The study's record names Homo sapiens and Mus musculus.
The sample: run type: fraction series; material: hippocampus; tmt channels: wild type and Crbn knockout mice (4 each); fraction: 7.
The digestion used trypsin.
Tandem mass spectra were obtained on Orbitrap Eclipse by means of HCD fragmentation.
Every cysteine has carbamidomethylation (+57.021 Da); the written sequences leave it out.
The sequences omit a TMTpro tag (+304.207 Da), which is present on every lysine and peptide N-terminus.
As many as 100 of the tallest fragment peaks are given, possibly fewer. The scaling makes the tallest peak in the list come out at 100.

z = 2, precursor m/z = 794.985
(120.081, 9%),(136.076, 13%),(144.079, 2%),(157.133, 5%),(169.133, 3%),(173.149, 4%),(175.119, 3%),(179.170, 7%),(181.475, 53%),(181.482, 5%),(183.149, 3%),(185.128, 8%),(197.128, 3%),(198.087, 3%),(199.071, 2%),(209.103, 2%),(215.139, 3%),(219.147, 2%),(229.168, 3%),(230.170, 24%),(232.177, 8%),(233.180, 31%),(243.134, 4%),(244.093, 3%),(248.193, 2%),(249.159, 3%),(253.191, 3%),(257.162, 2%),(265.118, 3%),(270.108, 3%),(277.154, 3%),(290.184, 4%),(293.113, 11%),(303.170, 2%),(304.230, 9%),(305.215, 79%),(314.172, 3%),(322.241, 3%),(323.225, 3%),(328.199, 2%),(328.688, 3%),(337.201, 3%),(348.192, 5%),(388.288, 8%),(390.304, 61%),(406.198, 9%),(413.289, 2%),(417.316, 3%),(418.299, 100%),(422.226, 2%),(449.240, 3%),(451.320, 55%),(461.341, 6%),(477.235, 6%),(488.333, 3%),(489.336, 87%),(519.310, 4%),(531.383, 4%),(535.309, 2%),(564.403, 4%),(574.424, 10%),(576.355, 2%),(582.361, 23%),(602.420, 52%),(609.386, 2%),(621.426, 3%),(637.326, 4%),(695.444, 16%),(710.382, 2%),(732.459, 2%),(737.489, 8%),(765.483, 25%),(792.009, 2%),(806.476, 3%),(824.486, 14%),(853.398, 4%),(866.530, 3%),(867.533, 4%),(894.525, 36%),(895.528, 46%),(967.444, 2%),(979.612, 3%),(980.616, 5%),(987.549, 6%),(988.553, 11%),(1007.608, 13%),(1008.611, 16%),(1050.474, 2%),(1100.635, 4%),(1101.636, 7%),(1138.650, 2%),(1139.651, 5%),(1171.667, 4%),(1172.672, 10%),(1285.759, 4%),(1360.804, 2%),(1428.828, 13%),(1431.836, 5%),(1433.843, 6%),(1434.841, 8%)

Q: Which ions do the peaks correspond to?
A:
418.299: b1+
489.336: b2+
305.215: cleaved tag
390.304: a1+
451.320: y1+
602.420: b3+
894.525: b5+
765.483: b4+
582.361: y2+
695.444: y3+
824.486: y4+
136.076: immonium Y
1007.608: b6+
293.113: internal YE
574.424: a3+
406.198: internal LYE
185.128: internal AL
737.489: a4+
461.341: a2+
987.549: y5+
477.235: internal ALYE
157.133: internal AL-CO
348.192: internal ALY
1171.667: y7+
243.134: internal EL
1100.635: y6+
215.139: internal EL-CO
866.530: a5+
277.154: internal LY
806.476: y4-H2O+
249.159: internal LY-CO
265.118: internal YE-CO
979.612: a6+
1138.650: b7+

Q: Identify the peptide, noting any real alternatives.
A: {"IALYELMK": 0.99}

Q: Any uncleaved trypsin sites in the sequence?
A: There are none.

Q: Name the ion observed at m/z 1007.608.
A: That peak, m/z 1007.608, is b6+: the first 6 residues (IALYEL), charge 1+.

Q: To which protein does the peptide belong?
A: CLIP-associating protein 2 (CLASP2, O75122, Homo sapiens), residues 1079 to 1086; number of other genes with the same peptide: 1.